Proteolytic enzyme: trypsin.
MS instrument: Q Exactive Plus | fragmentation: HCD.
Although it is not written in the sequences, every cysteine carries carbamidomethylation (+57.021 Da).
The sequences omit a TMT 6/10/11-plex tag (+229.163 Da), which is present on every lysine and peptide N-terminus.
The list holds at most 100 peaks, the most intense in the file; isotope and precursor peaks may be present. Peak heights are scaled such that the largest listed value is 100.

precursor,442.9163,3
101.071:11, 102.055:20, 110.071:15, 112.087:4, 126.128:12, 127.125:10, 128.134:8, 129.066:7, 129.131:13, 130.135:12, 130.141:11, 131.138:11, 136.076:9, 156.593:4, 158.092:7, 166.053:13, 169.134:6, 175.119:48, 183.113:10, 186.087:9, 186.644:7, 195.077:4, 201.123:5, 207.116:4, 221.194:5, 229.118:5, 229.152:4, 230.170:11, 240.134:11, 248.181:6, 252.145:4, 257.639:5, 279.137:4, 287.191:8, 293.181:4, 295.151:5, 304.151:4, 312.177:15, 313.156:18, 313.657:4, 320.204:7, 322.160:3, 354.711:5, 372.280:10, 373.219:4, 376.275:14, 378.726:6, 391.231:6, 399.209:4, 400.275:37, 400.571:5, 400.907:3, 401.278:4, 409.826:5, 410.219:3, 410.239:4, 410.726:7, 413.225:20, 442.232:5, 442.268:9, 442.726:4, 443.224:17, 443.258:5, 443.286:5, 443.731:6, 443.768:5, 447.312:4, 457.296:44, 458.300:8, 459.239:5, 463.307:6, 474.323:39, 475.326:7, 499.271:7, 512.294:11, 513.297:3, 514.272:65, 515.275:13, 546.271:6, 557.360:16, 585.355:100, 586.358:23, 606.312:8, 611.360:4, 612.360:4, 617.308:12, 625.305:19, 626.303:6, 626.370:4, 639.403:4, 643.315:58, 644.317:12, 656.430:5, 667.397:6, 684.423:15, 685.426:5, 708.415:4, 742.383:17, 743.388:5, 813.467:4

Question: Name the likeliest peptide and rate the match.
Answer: GIGQVETTHR [99%]

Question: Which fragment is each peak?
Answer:
175.119 → y1 +R
312.177 → y2 +H
156.593 → y2(2+)
413.225 → y3 +T
207.116 → y3(2+)
514.272 → y4 +T
257.639 → y4(2+)
643.315 → y5 +E
322.160 → y5(2+)
742.383 → y6 +V
287.191 → b1 +G
400.275 → b2 +I
457.296 → b3 +G
585.355 → b4 +Q
684.423 → b5 +V
813.467 → b6 +E
158.092 → y1-17
295.151 → y2-17
625.305 → y5-18
313.156 → y5-18(2+)
667.397 → b5-17
372.280 → a2
557.360 → a4
656.430 → a5
186.087 → int(GQ)
201.123 → int(VE-28)
229.118 → int(VE)
101.071 → imm. Q
102.055 → imm. E
110.071 → imm. H
112.087 → imm. R-17
230.170 → cleaved tag
126.128 → reporter
127.125 → reporter
128.134 → reporter
129.131 → reporter
130.135 → reporter
130.141 → reporter
131.138 → reporter
313.657 → y5-18(2+) 13C
401.278 → b2 13C
458.300 → b3 13C
515.275 → y4 13C
586.358 → b4 13C
626.303 → y5-18 13C
644.317 → y5 13C
685.426 → b5 13C
743.388 → y6 13C